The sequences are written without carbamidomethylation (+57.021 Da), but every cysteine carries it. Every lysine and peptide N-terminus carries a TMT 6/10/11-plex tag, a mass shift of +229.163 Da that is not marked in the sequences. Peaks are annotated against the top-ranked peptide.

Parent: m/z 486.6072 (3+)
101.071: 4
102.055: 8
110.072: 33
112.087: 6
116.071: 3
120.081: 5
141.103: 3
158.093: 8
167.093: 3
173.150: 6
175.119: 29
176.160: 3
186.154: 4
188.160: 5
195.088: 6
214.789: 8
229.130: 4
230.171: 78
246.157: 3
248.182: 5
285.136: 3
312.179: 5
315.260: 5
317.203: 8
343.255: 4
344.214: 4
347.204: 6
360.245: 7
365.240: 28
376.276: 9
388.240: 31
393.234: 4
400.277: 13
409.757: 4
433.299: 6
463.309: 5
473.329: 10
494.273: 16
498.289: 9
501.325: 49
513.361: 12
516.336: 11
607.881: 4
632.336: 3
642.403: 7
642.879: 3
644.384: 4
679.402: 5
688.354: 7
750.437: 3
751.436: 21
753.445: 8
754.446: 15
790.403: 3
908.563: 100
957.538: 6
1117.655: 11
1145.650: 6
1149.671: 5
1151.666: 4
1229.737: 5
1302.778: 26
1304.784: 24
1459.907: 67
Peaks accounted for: 175.119 (y1), 246.157 (y2), 347.204 (y3), 494.273 (y4), 688.354 (y6), 317.203 (b1), 388.240 (b2), 501.325 (b3), 158.093 (y1-NH3), 229.130 (y2-NH3), 360.245 (a2), 473.329 (a3), 110.072 (immonium H), 112.087 (immonium R-NH3), 120.081 (immonium F), 230.171 (whole tag)
Shortlist:
- SALPATGHFTAR 99%
Error: +0.6 ppm
Explained intensity: 37%
Backbone bonds with an ion: 8 of 11
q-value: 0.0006
Species: Homo sapiens
Observed mass: 1456.800 Da
Stretches of unproven order: P4-T6, G7-H8

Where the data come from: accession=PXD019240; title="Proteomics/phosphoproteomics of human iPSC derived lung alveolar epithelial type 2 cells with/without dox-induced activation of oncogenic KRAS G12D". In terms of species, the sample is from Homo sapiens. The proteins were cleaved with trypsin. The data come from Q Exactive HF-X. These are deconvoluted peaks, so an ion of higher charge, the precursor included, can appear at its 1+ m/z.